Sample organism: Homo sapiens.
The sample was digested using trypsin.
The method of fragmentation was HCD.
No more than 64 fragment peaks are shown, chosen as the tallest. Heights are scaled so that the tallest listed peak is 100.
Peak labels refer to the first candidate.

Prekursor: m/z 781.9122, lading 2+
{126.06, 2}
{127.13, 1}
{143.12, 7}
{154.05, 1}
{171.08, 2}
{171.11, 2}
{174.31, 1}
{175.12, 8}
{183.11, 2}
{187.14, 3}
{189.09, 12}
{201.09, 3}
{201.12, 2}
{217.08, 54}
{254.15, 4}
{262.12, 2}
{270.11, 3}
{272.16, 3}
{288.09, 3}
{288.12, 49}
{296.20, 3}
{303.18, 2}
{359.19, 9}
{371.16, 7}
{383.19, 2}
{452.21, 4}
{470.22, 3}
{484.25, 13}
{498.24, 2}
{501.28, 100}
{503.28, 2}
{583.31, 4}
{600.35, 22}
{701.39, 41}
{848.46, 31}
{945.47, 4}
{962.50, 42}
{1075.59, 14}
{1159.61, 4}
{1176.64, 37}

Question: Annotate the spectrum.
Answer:
int. AV-CO 143.12
int. AV 171.11
y1 175.12
int. VT-H2O 183.11
a2 189.09
int. EA 201.09
int. VT 201.12
b2 217.08
int. AVT-H2O 254.15
int. NF 262.12
b3-H2O 270.11
int. AVT 272.16
b3 288.12
y3 303.18
b5-H2O 470.22
y5-NH3 484.25
y5 501.28
y6 600.35
y7 701.39
y8 848.46
b9-H2O 945.47
y9 962.50
y10 1075.59
y11 1176.64

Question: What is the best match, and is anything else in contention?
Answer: SEAVTLNFTVPTGAR (0.99)

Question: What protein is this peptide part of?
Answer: Fc receptor-like protein 1 (FCRL1, Q96LA6), residues 287 to 301.